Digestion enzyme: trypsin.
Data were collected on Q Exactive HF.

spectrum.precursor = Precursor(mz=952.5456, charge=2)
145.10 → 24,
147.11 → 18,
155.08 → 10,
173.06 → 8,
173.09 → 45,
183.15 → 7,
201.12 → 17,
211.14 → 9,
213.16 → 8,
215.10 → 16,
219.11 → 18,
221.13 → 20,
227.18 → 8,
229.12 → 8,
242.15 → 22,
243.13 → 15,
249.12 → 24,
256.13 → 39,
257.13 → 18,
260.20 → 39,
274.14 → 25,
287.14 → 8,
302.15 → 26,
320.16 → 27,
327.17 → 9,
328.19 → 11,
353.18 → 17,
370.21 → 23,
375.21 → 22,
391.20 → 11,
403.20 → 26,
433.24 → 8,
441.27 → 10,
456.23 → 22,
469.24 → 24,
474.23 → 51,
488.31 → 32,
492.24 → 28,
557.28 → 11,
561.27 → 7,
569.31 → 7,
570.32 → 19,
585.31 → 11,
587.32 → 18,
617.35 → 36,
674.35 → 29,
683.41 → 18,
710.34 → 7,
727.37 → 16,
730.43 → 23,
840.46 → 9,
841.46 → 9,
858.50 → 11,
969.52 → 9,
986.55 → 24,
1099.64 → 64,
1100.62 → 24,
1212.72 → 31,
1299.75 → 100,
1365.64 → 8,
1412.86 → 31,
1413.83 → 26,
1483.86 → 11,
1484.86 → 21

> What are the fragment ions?
147.11 → y1
260.20 → y2
488.31 → y4
617.35 → y5
730.43 → y6
858.50 → y7
986.55 → y8
1099.64 → y9
1212.72 → y10
1299.75 → y11
1412.86 → y12
1483.86 → y13
173.09 → b2
274.14 → b3
492.24 → b5
841.46 → y7-NH3
969.52 → y8-NH3
155.08 → b2-H2O
256.13 → b3-H2O
403.20 → b4-H2O
474.23 → b5-H2O
587.32 → b6-H2O
674.35 → b7-H2O
145.10 → a2
201.12 → int. IS
219.11 → int. FA
221.13 → int. TF-CO
227.18 → int. IL
229.12 → int. LD
242.15 → int. LQ
243.13 → int. IE
249.12 → int. TF
257.13 → int. QQ
302.15 → int. ATF-H2O
320.16 → int. ATF
370.21 → int. LQQ
391.20 → int. ATFA
433.24 → int. TFAI

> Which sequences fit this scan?
TATFAISILQQIELDLK
Reliability: 0.99

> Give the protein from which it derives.
Eukaryotic initiation factor 4A-I (EIF4A1, P60842), residues 83 to 99.

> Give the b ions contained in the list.
b2, b3 and b5.

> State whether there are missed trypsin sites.
Missed cleavages: none.

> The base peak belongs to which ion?
The annotation at m/z 1299.75 is y11, which stands for the last 11 residues (SILQQIELDLK), charge 1+.